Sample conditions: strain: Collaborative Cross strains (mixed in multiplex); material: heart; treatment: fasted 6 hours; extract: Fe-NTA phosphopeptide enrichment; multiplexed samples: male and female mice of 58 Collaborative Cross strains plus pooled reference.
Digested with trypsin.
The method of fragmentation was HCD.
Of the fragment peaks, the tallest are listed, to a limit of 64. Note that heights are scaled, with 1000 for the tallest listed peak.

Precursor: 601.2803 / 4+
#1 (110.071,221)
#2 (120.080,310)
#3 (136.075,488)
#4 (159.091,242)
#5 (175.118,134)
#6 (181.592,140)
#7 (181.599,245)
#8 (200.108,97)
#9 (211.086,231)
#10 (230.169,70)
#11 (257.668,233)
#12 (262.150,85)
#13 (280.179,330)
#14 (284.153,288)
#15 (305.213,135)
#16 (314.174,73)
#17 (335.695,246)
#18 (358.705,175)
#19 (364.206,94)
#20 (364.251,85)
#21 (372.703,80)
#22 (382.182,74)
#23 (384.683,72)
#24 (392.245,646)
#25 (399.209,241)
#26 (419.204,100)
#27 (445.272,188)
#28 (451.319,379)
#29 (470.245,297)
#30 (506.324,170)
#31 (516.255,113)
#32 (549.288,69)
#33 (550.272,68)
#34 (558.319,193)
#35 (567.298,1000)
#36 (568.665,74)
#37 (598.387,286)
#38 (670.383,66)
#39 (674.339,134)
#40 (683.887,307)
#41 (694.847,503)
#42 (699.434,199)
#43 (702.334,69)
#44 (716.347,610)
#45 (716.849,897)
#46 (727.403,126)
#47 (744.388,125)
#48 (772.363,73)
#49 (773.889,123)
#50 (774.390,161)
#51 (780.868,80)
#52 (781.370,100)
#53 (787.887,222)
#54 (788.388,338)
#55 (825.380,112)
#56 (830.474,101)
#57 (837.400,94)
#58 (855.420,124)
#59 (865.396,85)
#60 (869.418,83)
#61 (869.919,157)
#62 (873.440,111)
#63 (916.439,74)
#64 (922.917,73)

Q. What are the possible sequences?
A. (tmtpro)-SPS(ph)WEPFRDWYPAHSR, very likely; alternatively (tmtpro)-S(ph)PSWEPFRDWYPAHSR, long shot
Too few site-determining ions to place the modification firmly.

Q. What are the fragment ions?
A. 175.118: y1, 262.150: y2, 399.209: y3, 200.108: y3(2+), 470.245: y4, 567.298: y5, 284.153: y5(2+), 916.439: y7, 716.347: y11(2+), 780.868: y12(2+), 392.245: b1, 382.182: y3-17, 549.288: y5-18, 550.272: y5-17, 865.396: y13-17(2+), 558.319: b3-98, 873.440: b5-98, 694.847: b9-98(2+), 787.887: b10-98(2+), 869.418: b11-98(2+), 364.251: a1, 419.204: int. FRD, 516.255: int. PFRD, 702.334: int. PFRDW, 110.071: Imm-H, 120.080: Imm-F, 136.075: Imm-Y, 159.091: Imm-W, 305.213: whole tag, 716.849: y11(2+) iso1, 781.370: y12(2+) iso1, 788.388: b10-98(2+) iso1, 869.919: b11-98(2+) iso1

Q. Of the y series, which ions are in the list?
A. y1, y2, y3, y4, y5, y7, y11 and y12.

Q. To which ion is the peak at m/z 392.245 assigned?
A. m/z 392.245 is due to b1, that is, the first residue (S), charge 1+.

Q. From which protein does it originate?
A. Heat shock protein beta-1 (Hspb1, P14602), residues 13 to 28.